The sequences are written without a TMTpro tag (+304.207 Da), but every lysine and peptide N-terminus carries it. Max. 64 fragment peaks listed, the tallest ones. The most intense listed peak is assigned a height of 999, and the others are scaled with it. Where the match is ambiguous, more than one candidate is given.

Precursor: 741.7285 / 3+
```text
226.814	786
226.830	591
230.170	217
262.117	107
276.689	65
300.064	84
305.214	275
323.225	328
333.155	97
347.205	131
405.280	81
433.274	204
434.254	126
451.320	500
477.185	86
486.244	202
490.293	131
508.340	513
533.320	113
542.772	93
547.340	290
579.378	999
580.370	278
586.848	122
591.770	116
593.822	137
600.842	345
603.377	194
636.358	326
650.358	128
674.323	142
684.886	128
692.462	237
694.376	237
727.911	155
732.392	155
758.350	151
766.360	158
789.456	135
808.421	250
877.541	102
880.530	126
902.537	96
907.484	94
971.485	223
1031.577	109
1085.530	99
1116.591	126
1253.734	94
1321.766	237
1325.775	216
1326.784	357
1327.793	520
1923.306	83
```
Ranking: {"ELM(ox)NYNNFNAIAGK": "near certain, 99%"}
Modified residues: oxidation on M3; Matched intensity: 34%; Bond coverage: 11 of 13; Observed mass: 2222.164 Da; Order not shown by the fragments: N7-F8, N9-A10
Annotated peaks:
305.214  intact tag
333.155  internal-FNA
434.254  b1
451.320  y1
508.340  y2
547.340  b2
579.378  y3
692.462  y4
694.376  b3
808.421  b4
877.541  y6
907.484  b5-64
971.485  b5
1085.530  b6

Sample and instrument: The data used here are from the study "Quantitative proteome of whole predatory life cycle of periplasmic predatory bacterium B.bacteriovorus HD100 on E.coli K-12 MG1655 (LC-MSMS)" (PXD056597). The sample was taken from Bdellovibrio bacteriovorus HD100. Proteolytic enzyme: trypsin. Mass spectrometer used: Orbitrap Fusion Lumos.